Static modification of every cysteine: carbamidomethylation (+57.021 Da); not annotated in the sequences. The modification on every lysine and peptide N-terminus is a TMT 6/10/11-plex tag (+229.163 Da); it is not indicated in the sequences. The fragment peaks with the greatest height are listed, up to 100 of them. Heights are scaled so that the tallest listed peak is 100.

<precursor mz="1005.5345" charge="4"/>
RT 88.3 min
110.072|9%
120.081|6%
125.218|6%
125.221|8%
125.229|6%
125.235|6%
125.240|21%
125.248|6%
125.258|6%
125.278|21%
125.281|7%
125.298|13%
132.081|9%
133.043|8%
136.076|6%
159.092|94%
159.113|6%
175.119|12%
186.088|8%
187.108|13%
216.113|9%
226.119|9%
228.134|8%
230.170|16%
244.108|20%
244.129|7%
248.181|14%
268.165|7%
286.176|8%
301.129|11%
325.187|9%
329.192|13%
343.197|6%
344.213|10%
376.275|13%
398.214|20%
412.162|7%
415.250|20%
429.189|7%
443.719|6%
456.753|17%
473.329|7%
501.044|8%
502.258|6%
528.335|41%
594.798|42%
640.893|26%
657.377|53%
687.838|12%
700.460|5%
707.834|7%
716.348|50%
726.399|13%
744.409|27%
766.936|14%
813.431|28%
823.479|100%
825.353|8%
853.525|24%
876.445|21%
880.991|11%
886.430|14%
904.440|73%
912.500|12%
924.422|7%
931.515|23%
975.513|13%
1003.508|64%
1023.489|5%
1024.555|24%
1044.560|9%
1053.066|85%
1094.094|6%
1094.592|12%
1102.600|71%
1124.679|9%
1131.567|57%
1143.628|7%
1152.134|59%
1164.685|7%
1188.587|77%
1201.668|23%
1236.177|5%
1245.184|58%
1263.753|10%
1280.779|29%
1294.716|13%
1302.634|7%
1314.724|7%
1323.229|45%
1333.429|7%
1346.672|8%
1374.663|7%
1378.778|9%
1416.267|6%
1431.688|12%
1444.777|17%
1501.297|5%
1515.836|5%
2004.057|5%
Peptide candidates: {"NALESCVQGWGVSVVVGWTDLHDVATRPIQLIGGR": 0.99}
Modified residues: only the fixed ones
Calculated mass: 4018.1050 Da
Share of listed intensity explained: 77%
Bonds covered: 24 of 34
From protein: Alcohol dehydrogenase 8b (LOC115543782, A0A8C5CKV0)
Residues: 324-358
Protein's organism: Gadus morhua
Neutral mass: 4018.109 Da
Assignments: 175.119 [y1 +R], 853.525 [y8], 1280.779 [y12], 640.893 [y12²⁺], 766.936 [y14²⁺ +HD], 823.479 [y15²⁺ +L], 880.991 [y16²⁺ +D], 931.515 [y17²⁺ +T], 1024.555 [y18²⁺ +W], 1053.066 [y19²⁺ +G], 1102.600 [y20²⁺ +V], 1152.134 [y21²⁺ +V], 1201.668 [y22²⁺ +V], 1245.184 [y23²⁺ +S], 1294.716 [y24²⁺ +V], 1323.229 [y25²⁺ +G], 1416.267 [y26²⁺ +W], 1444.777 [y27²⁺ +G], 344.213 [b1 +N], 415.250 [b2 +A], 528.335 [b3 +L], 657.377 [b4 +E], 744.409 [b5 +S], 904.440 [b6 +C], 1003.508 [b7 +V], 1131.567 [b8 +Q], 1188.587 [b9 +G], 1374.663 [b10 +W], 1431.688 [b11 +G], 1164.685 [y11-NH3], 1263.753 [y12-NH3], 1378.778 [y13-NH3], 1515.836 [y14-NH3], 1044.560 [y19-NH3²⁺], 1094.094 [y20-NH3²⁺], 1143.628 [y21-NH3²⁺], 1236.177 [y23-H2O²⁺], 1314.724 [y25-NH3²⁺], 726.399 [b5-H2O], 886.430 [b6-H2O], 876.445 [a6], 975.513 [a7], 1346.672 [a10], 159.113 [VS-CO internal], 186.088 [QG internal], 187.108 [VS internal], 216.113 [GW-CO internal], 226.119 [GVS-H2O internal], 228.134 [VQ internal], 244.108 [GW internal], 244.129 [GVS internal], 268.165 [VSV-H2O internal], 286.176 [VSV internal], 301.129 [GWG internal], 329.192 [ATR internal], 343.197 [GVSV internal], 429.189 [QGWG internal], 110.072 [imm(H)], 133.043 [imm(C(cam))], 159.092 [imm(W)], 230.170 [intact tag], 1094.592 [y20-NH3²⁺ 13C]

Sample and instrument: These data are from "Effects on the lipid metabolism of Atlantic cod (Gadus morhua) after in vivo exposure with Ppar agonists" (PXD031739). Source organism: Gadus morhua. Juvenile male Atlantic cod were injected with the Ppar agonists WY-14,643 or GW501516 at low and high dose, or with solvent control. Liver proteomics with TMT 10-plex labelling was used to study effects on lipid metabolism. The sample: material: liver. The sample was digested using trypsin. The peptide ions were fragmented by HCD; the mass spectrometer was Q Exactive.